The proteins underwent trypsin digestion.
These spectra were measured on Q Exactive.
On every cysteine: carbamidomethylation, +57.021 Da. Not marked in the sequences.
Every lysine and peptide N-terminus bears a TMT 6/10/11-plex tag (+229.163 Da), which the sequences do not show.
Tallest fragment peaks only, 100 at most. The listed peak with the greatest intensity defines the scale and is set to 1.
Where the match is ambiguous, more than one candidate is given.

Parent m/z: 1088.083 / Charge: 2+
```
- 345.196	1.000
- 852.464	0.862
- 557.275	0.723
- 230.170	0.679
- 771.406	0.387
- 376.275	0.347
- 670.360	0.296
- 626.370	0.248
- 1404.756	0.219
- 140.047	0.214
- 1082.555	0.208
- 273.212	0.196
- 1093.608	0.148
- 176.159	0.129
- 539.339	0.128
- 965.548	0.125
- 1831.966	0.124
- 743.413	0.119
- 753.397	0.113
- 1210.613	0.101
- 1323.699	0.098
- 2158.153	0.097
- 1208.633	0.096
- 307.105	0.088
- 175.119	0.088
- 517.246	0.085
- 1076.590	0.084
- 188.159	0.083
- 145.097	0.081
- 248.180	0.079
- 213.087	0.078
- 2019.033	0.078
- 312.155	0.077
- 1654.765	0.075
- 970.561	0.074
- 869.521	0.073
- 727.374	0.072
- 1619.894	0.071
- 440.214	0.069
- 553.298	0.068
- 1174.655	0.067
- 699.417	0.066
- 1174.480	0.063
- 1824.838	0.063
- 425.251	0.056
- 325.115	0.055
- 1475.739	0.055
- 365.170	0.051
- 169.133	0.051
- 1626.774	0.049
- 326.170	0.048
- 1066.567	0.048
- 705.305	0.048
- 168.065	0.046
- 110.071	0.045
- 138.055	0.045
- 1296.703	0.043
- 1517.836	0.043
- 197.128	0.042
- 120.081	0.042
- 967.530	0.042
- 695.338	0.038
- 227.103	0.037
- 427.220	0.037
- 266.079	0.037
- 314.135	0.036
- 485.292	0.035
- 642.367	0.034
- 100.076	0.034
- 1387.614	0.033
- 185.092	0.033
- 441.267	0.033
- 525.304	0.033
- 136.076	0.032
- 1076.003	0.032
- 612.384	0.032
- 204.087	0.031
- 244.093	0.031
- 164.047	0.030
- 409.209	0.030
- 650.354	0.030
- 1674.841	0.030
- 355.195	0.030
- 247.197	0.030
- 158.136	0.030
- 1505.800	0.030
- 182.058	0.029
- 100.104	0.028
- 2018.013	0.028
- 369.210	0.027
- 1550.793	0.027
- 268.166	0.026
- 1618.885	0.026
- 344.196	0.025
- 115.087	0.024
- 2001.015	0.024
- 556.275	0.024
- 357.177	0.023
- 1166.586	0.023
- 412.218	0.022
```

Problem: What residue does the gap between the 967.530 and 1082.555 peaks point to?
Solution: A difference of 115.025 is observed; it matches aspartate (D), residue mass 115.027.

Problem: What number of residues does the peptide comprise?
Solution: The peptide has 15 residues.

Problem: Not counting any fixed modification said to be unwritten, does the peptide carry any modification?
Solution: The answer is no.

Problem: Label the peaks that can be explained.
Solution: 376.275: y1 | 539.339: y2 | 626.370: y3 | 852.464: y5 | 965.548: y6 | 1093.608: y7 | 1208.633: y8 | 1404.756: y10 | 1505.800: y11 | 1618.885: y12 | 345.196: b1 | 557.275: b3 | 670.360: b4 | 771.406: b5 | 967.530: b7 | 1082.555: b8 | 1210.613: b9 | 1323.699: b10 | 1076.590: y7-NH3 | 642.367: a4 | 743.413: a5 | 169.133: internal PV-CO | 185.092: internal PD-CO | 197.128: internal PV | 213.087: internal PD | 227.103: internal PE | 244.093: internal DQ | 312.155: internal PVD | 314.135: internal PES | 326.170: internal PDL | 357.177: internal DQL | 427.220: internal PDLT | 440.214: internal PVDQ | 553.298: internal PVDQL | 136.076: Y immonium | 230.170: tag ion

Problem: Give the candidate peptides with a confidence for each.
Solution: DPDLTPVDQLPESYK
ID confidence: secure

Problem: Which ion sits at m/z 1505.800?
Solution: The peak at m/z 1505.800 comes from y11, that is, the last 11 residues (TPVDQLPESYK), charge 1+.

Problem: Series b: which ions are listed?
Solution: b1, b3, b4, b5, b7, b8, b9 and b10.

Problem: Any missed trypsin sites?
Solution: There are none.

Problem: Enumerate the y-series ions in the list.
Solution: y1, y2, y3, y5, y6, y7, y8, y10, y11 and y12.